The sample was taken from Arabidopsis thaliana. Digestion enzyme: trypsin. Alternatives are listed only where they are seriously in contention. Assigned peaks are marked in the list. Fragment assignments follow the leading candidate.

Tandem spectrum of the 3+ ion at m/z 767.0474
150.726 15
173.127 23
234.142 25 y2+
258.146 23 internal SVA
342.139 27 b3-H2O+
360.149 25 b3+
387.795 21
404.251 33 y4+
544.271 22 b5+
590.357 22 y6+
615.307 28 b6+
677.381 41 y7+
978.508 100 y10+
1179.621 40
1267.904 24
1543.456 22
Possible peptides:
1. [+57.0215]-SNTIAASSSSSASISDVSSVAVSK: about even
Neutral mass: 2298.120 Da